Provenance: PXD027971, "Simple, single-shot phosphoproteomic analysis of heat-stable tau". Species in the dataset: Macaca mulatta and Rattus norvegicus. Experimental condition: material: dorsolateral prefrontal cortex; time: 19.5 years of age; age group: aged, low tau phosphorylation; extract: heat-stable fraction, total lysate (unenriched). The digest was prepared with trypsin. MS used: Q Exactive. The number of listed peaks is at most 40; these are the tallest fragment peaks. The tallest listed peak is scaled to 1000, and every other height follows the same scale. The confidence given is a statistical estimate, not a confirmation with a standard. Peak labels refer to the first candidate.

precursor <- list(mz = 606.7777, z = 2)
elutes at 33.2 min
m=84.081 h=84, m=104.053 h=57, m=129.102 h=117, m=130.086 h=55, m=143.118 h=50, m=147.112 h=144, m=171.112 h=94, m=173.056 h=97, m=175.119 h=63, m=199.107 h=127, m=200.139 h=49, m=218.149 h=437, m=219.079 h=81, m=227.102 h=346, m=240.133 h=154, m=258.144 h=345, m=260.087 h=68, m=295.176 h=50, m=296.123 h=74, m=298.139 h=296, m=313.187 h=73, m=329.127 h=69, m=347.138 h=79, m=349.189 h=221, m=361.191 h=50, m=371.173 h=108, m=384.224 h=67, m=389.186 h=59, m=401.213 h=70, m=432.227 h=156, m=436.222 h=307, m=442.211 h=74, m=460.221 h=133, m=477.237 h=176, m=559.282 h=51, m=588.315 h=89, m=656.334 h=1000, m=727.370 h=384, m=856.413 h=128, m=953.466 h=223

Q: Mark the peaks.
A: [(175.119, "y1+ +R"), (401.213, "y3+ +PE"), (559.282, "y5+ +AS"), (656.334, "y6+ +P"), (727.370, "y7+ +A"), (856.413, "y8+ +E"), (953.466, "y9+ +P"), (477.237, "y9++"), (173.056, "b2+ +DG"), (260.087, "b3+ +S"), (240.133, "int APA"), (298.139, "int PEA")]

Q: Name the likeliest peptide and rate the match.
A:
#1 DGSPEAPASPER, 99%

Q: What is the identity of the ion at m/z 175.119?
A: The identity of the m/z 175.119 peak is y1+: the last residue (R), charge 1+.

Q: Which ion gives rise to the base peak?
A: The peak at m/z 656.334 comes from y6+, that is, the last 6 residues (PASPER), charge 1+.

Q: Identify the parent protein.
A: Microtubule-associated protein (MAP2, F6Y384, Macaca mulatta), residues 1345 to 1356; number of other genes with the same peptide: 1.